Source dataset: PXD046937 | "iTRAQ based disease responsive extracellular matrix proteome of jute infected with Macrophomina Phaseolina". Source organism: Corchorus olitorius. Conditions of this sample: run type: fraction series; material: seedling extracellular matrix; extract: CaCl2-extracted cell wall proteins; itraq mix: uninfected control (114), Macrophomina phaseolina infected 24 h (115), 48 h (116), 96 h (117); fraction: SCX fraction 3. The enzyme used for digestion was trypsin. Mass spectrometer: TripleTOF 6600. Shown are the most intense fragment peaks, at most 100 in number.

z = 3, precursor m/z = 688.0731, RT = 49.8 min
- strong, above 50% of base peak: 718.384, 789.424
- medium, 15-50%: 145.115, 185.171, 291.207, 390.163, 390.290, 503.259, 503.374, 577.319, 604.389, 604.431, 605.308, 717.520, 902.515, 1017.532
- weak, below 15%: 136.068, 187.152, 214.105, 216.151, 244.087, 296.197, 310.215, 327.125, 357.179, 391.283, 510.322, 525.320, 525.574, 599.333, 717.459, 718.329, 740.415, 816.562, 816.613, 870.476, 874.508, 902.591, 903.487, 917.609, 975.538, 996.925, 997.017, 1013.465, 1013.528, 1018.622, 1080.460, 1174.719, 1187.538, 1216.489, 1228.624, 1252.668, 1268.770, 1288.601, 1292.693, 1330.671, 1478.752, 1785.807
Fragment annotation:
m/z 390.290: y2
m/z 503.374: y3
m/z 816.562: y6
m/z 917.609: y7
m/z 605.308: b4
m/z 718.384: b5
m/z 789.424: b6
m/z 902.515: b7
m/z 1017.532: b8
m/z 1228.624: b10-H2O
m/z 874.508: a7
m/z 390.163: int PEY
ID: [iTRAQ4plex]-APEYLALDQTVITLVK[iTRAQ4plex] [99%]
Formula: C90[13C]6H160N20[15N]2O27 | Calculated mass: 2061.1965 Da | Precursor mass error: +0.5 ppm | Explained intensity: 41% | Backbone bonds with an ion: 9 of 15 | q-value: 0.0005 | Observed mass: 2061.197 Da | Order not shown by the fragments: A1-Y4, V11-T13, V15-K16